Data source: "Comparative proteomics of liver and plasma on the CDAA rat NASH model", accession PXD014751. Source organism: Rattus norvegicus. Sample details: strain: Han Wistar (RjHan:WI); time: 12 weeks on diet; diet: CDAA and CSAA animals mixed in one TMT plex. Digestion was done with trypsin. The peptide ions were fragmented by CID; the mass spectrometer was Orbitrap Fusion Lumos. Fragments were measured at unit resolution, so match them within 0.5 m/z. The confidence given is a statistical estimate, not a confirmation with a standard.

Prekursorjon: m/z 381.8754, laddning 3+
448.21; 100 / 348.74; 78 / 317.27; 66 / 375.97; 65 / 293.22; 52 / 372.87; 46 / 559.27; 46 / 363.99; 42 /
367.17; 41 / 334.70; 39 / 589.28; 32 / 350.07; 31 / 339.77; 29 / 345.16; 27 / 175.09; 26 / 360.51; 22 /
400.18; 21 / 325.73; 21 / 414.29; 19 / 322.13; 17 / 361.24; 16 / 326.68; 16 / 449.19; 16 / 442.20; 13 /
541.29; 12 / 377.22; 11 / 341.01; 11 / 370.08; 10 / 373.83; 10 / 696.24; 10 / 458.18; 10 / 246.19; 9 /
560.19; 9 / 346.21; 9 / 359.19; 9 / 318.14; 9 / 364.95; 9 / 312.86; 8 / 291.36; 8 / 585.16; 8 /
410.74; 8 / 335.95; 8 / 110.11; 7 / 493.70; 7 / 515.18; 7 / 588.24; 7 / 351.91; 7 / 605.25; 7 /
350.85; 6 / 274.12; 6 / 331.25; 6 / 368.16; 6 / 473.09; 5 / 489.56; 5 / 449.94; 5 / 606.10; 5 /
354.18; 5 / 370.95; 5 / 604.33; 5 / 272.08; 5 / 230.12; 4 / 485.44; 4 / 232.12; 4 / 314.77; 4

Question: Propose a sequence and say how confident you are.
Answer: (+229.16)-DLTHMAAR
Confidence: confident

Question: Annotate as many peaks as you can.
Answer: 448.21 y4; 348.74 b4(2+); 317.27 y3; 375.97 prec-H2O(3+); 293.22 y5(2+); 559.27 b3; 339.77 b4-H2O(2+); 345.16 b1; 175.09 y1; 400.18 y7(2+); 414.29 b5(2+); 449.19 y4+i; 541.29 b3-H2O; 696.24 b4; 458.18 b2; 246.19 y2; 560.19 b3+i; 110.11 immonium H; 485.44 b7(2+)

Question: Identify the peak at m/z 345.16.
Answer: Assignment for m/z 345.16: b1, i.e. the first residue (D), charge 1+.

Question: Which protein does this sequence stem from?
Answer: Methylthioribose-1-phosphate isomerase (Mri1, Q5HZE4), residues 102 to 109.